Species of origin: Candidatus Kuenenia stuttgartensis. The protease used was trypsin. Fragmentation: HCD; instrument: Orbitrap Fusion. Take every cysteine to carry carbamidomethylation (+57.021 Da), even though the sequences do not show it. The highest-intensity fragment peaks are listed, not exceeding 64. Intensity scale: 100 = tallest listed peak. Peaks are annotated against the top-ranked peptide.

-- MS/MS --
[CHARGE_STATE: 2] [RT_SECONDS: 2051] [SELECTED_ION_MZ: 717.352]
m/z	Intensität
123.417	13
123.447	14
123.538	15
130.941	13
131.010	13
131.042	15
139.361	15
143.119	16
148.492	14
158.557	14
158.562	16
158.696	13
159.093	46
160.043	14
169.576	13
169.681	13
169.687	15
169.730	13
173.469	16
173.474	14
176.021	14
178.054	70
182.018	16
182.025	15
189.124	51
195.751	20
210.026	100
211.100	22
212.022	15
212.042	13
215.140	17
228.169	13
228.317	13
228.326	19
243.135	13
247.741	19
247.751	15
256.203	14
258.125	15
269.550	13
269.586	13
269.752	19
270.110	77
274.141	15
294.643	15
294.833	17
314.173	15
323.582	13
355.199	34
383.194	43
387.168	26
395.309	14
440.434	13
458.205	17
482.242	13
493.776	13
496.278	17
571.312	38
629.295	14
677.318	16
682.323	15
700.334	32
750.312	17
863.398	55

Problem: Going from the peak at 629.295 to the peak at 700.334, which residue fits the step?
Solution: Between the peaks lies a gap of 71.039, matching alanine (A), for which the residue mass is 71.037.

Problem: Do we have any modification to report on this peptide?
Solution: No reportable modification.

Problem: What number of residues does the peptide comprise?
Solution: The peptide is 13 residues long.

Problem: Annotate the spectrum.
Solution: 270.110 int(PGD) | 863.398 b7 | 189.124 y2 | 159.093 immonium W | 383.194 int(PGDI) | 571.312 y6 | 700.334 b6 | 387.168 int(AWE) | 215.140 a2 | 496.278 int(PGDII) | 458.205 int(AWEA) | 682.323 b6-H2O | 314.173 b3 | 629.295 b5 | 243.135 b2 | 482.242 b4-H2O

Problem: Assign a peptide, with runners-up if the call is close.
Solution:
#1 EIAWEAYPGDIIG, probability 99%

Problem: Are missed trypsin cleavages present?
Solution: Missed cleavages: none.

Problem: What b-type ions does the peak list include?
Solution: b2, b3, b5, b6 and b7.